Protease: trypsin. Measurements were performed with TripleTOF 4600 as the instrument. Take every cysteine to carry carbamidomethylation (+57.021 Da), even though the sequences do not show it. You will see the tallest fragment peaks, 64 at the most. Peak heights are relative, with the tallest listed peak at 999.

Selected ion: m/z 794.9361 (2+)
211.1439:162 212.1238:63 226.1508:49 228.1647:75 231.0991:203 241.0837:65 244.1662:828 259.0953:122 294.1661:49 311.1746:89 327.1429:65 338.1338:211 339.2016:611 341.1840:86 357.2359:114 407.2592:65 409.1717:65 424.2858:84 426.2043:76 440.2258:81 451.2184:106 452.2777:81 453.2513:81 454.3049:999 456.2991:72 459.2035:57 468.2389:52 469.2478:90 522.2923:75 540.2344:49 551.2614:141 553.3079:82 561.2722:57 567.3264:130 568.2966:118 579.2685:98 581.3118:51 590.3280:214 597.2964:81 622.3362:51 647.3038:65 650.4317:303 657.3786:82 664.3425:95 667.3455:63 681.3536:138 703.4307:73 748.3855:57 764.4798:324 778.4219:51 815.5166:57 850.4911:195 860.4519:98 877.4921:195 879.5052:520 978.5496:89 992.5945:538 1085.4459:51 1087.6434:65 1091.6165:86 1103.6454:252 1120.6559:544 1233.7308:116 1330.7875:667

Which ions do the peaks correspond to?
244.1662 (y2 +PK); 454.3049 (y4 +PL); 650.4317 (y6 +PV); 764.4798 (y7 +N); 879.5052 (y8 +D); 992.5945 (y9 +L); 1120.6559 (y10 +Q); 1233.7308 (y11 +L); 1330.7875 (y12 +P); 259.0953 (b2 +EE); 597.2964 (b5 +PLQ); 1103.6454 (y10-NH3); 657.3786 (y12-NH3++); 241.0837 (b2-H2O); 338.1338 (b3-H2O); 451.2184 (b4-H2O); 231.0991 (a2); 311.1746 (internal NPV); 426.2043 (internal DNPV)

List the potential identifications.
EEPLQLDNPVPLPK
Confidence: 0.99

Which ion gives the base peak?
The peak at m/z 454.3049 comes from y4, that is, the last 4 residues (PLPK), charge 1+.

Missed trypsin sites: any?
None were missed.

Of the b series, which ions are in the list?
b2 and b5.